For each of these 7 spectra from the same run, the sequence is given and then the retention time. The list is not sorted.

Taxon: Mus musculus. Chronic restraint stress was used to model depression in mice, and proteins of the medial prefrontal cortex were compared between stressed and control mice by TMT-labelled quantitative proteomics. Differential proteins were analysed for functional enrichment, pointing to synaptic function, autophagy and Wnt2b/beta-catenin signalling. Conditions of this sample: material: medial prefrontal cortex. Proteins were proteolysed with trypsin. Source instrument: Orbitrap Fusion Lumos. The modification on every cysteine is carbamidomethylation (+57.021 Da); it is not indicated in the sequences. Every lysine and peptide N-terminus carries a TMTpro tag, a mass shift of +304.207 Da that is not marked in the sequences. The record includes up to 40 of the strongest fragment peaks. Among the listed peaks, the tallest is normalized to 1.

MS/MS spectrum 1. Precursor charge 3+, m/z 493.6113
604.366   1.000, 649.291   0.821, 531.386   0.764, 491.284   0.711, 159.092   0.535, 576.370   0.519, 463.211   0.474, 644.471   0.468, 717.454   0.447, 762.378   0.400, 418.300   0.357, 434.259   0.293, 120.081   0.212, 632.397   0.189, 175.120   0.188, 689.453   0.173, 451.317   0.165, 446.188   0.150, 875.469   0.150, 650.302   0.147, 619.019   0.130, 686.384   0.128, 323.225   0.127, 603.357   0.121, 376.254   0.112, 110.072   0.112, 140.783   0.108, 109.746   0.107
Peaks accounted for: immonium W = 159.092, y1 = 175.120, b1 = 434.259, y3-17 = 446.188, y3 = 463.211, b2 = 491.284, a3 = 576.370, b3 = 604.366, y4 = 649.291, a4 = 689.453, b4 = 717.454, y5 = 762.378, y6 = 875.469
Candidates:
1) EGLLLWCQR - 99%
Elution time: 47.5 minutes

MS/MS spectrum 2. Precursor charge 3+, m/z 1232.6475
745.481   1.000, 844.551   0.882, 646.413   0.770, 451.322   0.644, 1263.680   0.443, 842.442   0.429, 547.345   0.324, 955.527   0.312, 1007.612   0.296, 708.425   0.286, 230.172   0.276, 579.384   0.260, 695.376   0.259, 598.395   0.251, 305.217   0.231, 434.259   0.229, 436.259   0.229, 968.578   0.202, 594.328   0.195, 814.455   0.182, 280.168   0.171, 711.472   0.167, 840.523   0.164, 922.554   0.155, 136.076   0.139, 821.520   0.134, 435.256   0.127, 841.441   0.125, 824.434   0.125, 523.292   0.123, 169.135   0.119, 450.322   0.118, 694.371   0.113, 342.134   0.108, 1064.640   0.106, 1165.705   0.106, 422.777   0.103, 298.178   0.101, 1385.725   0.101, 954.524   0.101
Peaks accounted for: immonium Y = 136.076, internal PVT-18 = 280.168, internal PVT = 298.178, intact tag = 305.217, internal PED = 342.134, b1 = 434.259, y1 = 451.322, b2 = 547.345, y2 = 579.384, b3 = 646.413, y3 = 708.425, b4 = 745.481, b5 = 844.551, y5 = 922.554, b6 = 1007.612, b7 = 1064.640, y8 = 1263.680
Candidates:
1) ELVVVYGTTENSPVTFMNFPEDTLEQK - 99%
Elution time: 58.2 minutes

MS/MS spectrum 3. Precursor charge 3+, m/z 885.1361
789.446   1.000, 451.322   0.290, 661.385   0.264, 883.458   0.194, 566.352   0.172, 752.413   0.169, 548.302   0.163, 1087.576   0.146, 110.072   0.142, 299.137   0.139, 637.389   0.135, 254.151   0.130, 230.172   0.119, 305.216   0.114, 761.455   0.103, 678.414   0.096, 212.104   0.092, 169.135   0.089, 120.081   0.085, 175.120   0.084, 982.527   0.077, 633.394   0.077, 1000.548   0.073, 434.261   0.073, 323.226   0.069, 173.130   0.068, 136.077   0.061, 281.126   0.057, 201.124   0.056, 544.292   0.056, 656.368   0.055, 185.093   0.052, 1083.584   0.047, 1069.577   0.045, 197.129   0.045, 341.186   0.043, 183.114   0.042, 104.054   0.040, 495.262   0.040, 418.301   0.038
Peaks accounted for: immonium M = 104.054, internal PV-28 = 169.135, internal VT-28 = 173.130, internal VT-18 = 183.114, internal SP = 185.093, internal PV = 197.129, internal VT = 201.124, internal PN = 212.104, internal PVG = 254.151, internal PNS-18 = 281.126, internal PNS = 299.137, intact tag = 305.216, internal SPVG = 341.186, b1 = 434.261, y1 = 451.322, internal PNSPV = 495.262, b2 = 548.302, y2 = 566.352, a3 = 633.394, y3 = 637.389, b3 = 661.385, y4 = 752.413, a4 = 761.455, b4 = 789.446, y5 = 883.458, y6 = 982.527, b6 = 1000.548, b7-18 = 1069.577, y7 = 1083.584, b7 = 1087.576
Candidates:
1) ENLQPNSPVGMVTVMDADK - 99%
Elution time: 46.7 minutes

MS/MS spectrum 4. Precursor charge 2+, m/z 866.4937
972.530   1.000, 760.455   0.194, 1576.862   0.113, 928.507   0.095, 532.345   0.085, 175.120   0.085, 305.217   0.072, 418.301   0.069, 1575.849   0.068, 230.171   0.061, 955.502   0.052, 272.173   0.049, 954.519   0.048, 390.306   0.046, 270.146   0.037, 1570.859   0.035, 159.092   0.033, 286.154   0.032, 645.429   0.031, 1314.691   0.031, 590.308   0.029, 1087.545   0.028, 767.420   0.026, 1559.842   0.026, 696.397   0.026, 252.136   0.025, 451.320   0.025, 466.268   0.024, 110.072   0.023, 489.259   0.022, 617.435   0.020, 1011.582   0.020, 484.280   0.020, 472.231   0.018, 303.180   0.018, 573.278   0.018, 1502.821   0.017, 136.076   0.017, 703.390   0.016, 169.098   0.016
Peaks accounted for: immonium W = 159.092, internal PA = 169.098, y1 = 175.120, internal PAT-18 = 252.136, internal PAT = 270.146, y2-17 = 286.154, y2 = 303.180, intact tag = 305.217, a1 = 390.306, b1 = 418.301, y3-17 = 472.231, internal PATIT = 484.280, y3 = 489.259, b2 = 532.345, y4-17 = 573.278, y4 = 590.308, a3 = 617.435, b3 = 645.429, y5 = 703.390, b4 = 760.455, y8-18 = 954.519, y8-17 = 955.502, y8 = 972.530, b7-18 = 1011.582, y11 = 1314.691
Candidates:
1) LNIDPATITWQR - 99%
Elution time: 47.8 minutes

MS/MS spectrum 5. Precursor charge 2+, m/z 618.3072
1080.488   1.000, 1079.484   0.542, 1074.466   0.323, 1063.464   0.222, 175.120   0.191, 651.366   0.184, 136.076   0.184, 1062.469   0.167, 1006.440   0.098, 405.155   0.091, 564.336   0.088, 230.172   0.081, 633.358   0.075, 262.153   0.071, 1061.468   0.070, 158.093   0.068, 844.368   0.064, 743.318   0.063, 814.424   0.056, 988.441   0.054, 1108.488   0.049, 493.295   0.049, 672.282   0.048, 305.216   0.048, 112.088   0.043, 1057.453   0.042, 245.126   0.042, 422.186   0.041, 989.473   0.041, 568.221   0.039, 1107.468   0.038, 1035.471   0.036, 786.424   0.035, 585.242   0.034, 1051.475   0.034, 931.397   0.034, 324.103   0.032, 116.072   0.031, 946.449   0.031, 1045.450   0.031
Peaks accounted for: immonium R-17 = 112.088, immonium Y = 136.076, y1-17 = 158.093, y1 = 175.120, y2-17 = 245.126, y2 = 262.153, intact tag = 305.216, y3-17 = 405.155, y3 = 422.186, b2 = 493.295, b3 = 564.336, y4-17 = 568.221, y4 = 585.242, b4-18 = 633.358, b4 = 651.366, y5 = 672.282, y6 = 743.318, b5 = 814.424, y7 = 844.368
Candidates:
1) STASYCSR - 99%
Elution time: 20.0 minutes

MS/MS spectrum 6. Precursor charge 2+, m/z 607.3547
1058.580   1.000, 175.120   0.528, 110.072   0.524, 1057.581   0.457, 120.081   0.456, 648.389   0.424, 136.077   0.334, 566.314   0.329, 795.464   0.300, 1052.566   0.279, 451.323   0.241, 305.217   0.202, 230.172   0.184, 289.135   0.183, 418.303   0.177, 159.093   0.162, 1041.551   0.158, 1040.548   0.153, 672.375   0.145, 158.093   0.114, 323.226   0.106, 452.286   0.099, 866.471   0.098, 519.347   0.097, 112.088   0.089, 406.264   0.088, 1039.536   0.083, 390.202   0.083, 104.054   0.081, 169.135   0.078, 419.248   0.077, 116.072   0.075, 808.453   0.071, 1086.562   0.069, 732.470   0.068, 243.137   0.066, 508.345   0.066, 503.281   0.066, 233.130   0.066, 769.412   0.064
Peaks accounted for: immonium M = 104.054, immonium R-17 = 112.088, immonium F = 120.081, y1-17 = 158.093, y1 = 175.120, y2-17 = 289.135, intact tag = 305.217, internal LEF = 390.202, b1 = 406.264, y3 = 419.248, b2 = 519.347, y4 = 566.314, b3 = 648.389, b4 = 795.464, y6 = 808.453
Candidates:
1) TLEFLMR - 95%
Elution time: 48.1 minutes

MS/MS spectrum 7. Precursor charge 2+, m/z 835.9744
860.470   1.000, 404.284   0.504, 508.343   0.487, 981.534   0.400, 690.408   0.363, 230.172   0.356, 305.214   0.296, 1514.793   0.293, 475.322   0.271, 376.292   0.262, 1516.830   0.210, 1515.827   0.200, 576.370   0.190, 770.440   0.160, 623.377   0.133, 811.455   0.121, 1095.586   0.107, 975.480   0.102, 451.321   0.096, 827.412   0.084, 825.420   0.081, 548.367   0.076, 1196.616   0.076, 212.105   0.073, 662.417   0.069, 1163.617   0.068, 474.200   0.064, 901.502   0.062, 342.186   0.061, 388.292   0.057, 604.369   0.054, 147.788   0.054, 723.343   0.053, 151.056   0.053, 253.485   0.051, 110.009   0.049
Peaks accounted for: internal NP = 212.105, intact tag = 305.214, a1 = 376.292, b1 = 404.284, y1 = 451.321, internal PNFD = 474.200, b2 = 475.322, y2 = 508.343, b3 = 576.370, y3 = 623.377, a4 = 662.417, b4 = 690.408, y4 = 770.440, b6 = 901.502, y6 = 981.534, y7 = 1095.586, b8 = 1163.617, y8 = 1196.616
Candidates:
1) VATNPNFDGK - 99%
Elution time: 31.2 minutes